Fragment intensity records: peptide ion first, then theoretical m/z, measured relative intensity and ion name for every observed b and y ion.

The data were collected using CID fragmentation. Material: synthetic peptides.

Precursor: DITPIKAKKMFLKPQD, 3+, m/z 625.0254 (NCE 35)
229.118	7	b2
244.129	2	y4^2+
262.103	4	y2
330.166	6	b3
359.156	11	y3
427.219	8	b4
487.251	5	y4
498.316	12	b9^2+
503.773	10	y8^2+
540.303	2	b5
563.836	6	b10^2+
567.821	4	y9^2+
600.335	6	y5
603.339	5	y10^2+
637.370	3	b11^2+
667.387	9	y11^2+
668.398	3	b6
693.913	5	b12^2+
723.929	5	y12^2+
739.435	4	b7
747.404	15	y6
757.960	8	b13^2+
772.455	100	y13^2+
806.486	5	b14^2+
822.979	61	y14^2+
867.530	8	b8
870.516	2	b15^2+
878.444	17	y7
879.521	8	y15^2+
1006.539	3	y8

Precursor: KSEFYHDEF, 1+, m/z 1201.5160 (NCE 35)
492.245	2	b4
547.215	27	y4
655.309	14	b5
710.278	18	y5
792.367	60	b6
857.346	23	y6
907.394	100	b7
986.389	14	y7
1036.437	93	b8
1073.421	39	y8

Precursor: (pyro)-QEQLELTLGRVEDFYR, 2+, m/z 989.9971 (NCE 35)
338.182	2	y2
369.140	19	b3
482.225	8	b4
485.251	73	y3
577.801	2	y9^2+
600.278	18	y4
611.267	8	b5
628.325	3	y10^2+
684.867	23	y11^2+
724.351	5	b6
729.320	22	y5
749.388	2	y12^2+
805.930	3	y13^2+
825.399	3	b7
828.389	8	y6
869.960	12	y14^2+
938.483	3	b8
995.504	1	b9
1041.511	19	y8
1151.605	7	b10
1154.595	1	y9
1250.674	4	b11
1255.643	2	y10
1379.717	19	b12
1494.743	100	b13
1497.770	2	y12
1641.812	5	b14
1804.875	6	b15

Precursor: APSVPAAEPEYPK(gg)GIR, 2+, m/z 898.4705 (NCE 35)
345.224	3	y3
355.198	16	b4
452.250	1	b5
523.287	4	b6
537.291	12	y8^2+
587.362	2	y4
594.325	5	b7
637.330	4	y10^2+
684.415	33	y5
721.375	20	y12^2+
723.367	23	b8
770.910	21	y13^2+
814.426	1	y14^2+
820.420	1	b9
847.478	13	y6
949.463	3	b10
976.521	2	y7
1073.574	100	y8
1112.526	5	b11
1202.616	19	y9
1273.654	6	y10
1344.691	3	y11
1441.743	39	y12

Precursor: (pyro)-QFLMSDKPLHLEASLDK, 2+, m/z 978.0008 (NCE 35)
372.192	23	b3
375.224	3	y3
456.743	2	y8^2+
462.256	42	y4
503.232	8	b4
533.293	12	y5
561.811	5	y10^2+
590.264	11	b5
590.795	5	b10^2+
625.859	39	y11^2+
647.337	3	b11^2+
662.336	13	y6
683.372	3	y12^2+
705.291	3	b6
711.858	6	b12^2+
726.888	11	y13^2+
747.376	12	b13^2+
775.420	17	y7
790.893	5	b14^2+
792.409	12	y14^2+
833.386	3	b7
847.435	4	b15^2+
848.951	7	y15^2+
904.948	96	b16^2+
912.479	22	y8
922.485	12	y16^2+
930.439	2	b8
1025.563	6	y9
1043.523	3	b9
1122.615	100	y10
1180.582	19	b10
1250.710	17	y11
1293.666	18	b11
1365.737	7	y12
1422.709	17	b12
1452.769	12	y13
1493.746	28	b13
1580.778	4	b14
1583.810	1	y14
1693.862	6	b15
1808.889	8	b16

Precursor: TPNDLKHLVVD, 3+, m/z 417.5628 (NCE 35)
134.045	7	y1
199.108	4	b2
233.113	18	y2
332.182	4	y3
355.713	1	y6^2+
403.711	3	b7^2+
428.178	11	b4
445.266	1	y4
460.253	15	b8^2+
469.769	2	y8^2+
509.788	100	b9^2+
526.790	10	y9^2+
541.262	4	b5
559.322	54	b10^2+
575.317	27	y10^2+
582.325	2	y5

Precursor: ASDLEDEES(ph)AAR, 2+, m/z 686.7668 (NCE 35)
246.156	9	y2
274.103	18	b3
317.193	8	y3
387.187	24	b4
429.155	4	y7^2+
484.192	32	y4
493.677	5	y8^2+
516.230	41	b5
550.219	8	y9^2+
607.732	22	y10^2+
613.234	25	y5
631.257	20	b6
651.248	11	y11^2+
742.277	18	y6
760.300	22	b7
857.304	100	y7
889.342	22	b8
986.346	47	y8
1056.340	2	b9
1099.430	11	y9
1127.378	2	b10
1198.415	10	b11
1214.457	6	y10

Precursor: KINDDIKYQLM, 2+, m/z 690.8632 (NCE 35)
242.186	7	b2
263.142	9	y2
293.645	3	b5^2+
341.683	2	y5^2+
356.229	6	b3
391.201	5	y3
414.235	2	b7^2+
455.739	7	y7^2+
471.256	31	b4
495.766	4	b8^2+
513.252	8	y8^2+
554.264	10	y4
559.796	18	b9^2+
570.274	5	y9^2+
586.283	40	b5
616.338	100	b10^2+
626.816	16	y10^2+
682.359	90	y5
699.367	59	b6
795.443	35	y6
827.462	33	b7
910.470	37	y7
990.525	32	b8
1025.497	7	y8
1118.584	20	b9
1139.540	49	y9
1231.668	3	b10
1252.624	29	y10

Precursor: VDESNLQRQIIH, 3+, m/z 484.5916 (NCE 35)
156.077	3	y1
215.103	17	b2
269.161	2	y2
333.706	5	y5^2+
344.145	3	b3
382.245	1	y3
397.735	8	y6^2+
431.177	1	b4
454.277	7	y7^2+
471.736	1	b8^2+
510.303	2	y4
511.299	10	y8^2+
535.765	2	b9^2+
554.815	23	y9^2+
592.307	3	b10^2+
619.336	100	y10^2+
658.304	3	b6
676.849	75	y11^2+

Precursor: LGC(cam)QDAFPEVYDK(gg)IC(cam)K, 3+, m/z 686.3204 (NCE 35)
307.143	11	y2
331.143	11	b3
389.200	2	y5^2+
420.228	6	y3
459.202	5	b4
470.731	19	y6^2+
520.266	15	y7^2+
574.229	8	b5
584.787	1	y8^2+
633.313	100	y9^2+
645.266	12	b6
662.365	11	y4
706.848	31	y10^2+
742.366	21	y11^2+
777.392	24	y5
792.334	41	b7
799.880	34	y12^2+
819.367	1	b13^2+
863.909	31	y13^2+
875.909	2	b14^2+
940.456	43	y6
943.924	22	y14^2+
955.924	4	b15^2+
972.435	40	y15^2+
1018.430	16	b9
1039.524	13	y7
1117.498	10	b10
1168.567	3	y8
1265.620	11	y9
1280.562	1	b11
1395.589	2	b12
1412.688	1	y10

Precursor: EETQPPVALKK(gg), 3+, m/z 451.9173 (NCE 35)
287.190	1	y4^2+
385.250	3	y6^2+
433.777	100	y7^2+
488.199	2	b4
497.806	1	y8^2+
502.335	1	y3
547.298	2	b10^2+
548.330	3	y9^2+
573.372	3	y4
769.493	4	y6

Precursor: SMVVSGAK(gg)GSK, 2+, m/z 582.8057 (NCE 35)
219.080	27	b2
234.145	3	y2
291.166	10	y3
318.148	43	b3
331.185	1	y6^2+
374.701	3	y7^2+
417.217	16	b4
424.235	8	y8^2+
437.726	1	b8^2+
466.237	1	b9^2+
473.769	51	y9^2+
504.249	10	b5
509.753	2	b10^2+
533.304	14	y4
539.290	11	y10^2+
561.270	8	b6
604.341	8	y5
632.307	4	b7
661.363	60	y6
748.395	100	y7
847.463	60	y8
874.445	11	b8
931.467	3	b9
946.532	17	y9
1018.499	8	b10

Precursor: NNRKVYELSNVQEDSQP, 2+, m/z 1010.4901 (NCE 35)
385.194	2	b3
513.289	3	b4
612.358	8	b5
703.289	2	y6
723.378	3	b12^2+
775.421	8	b6
787.900	5	b13^2+
802.358	2	y7
845.413	51	b14^2+
888.929	16	b15^2+
896.447	4	y15^2+
904.464	14	b7
916.401	1	y8
953.469	100	y16^2+
1017.548	6	b8
1104.580	5	b9
1116.517	1	y10
1218.623	5	b10
1317.691	16	b11
1408.623	2	y12
1445.750	5	b12
1574.792	4	b13
1689.819	5	b14

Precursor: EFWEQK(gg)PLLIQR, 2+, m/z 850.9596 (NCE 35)
303.178	10	y2
416.262	21	y3
463.198	2	b3
529.346	12	y4
530.248	3	b7^2+
555.343	4	y8^2+
592.240	4	b4
619.864	2	y9^2+
642.430	2	y5
712.904	13	y10^2+
720.299	5	b5
739.482	100	y6
786.438	6	y11^2+
962.437	19	b6
981.620	20	y7
1109.679	12	y8
1172.573	2	b8
1238.722	8	y9
1285.658	8	b9
1398.742	5	b10
1526.800	2	b11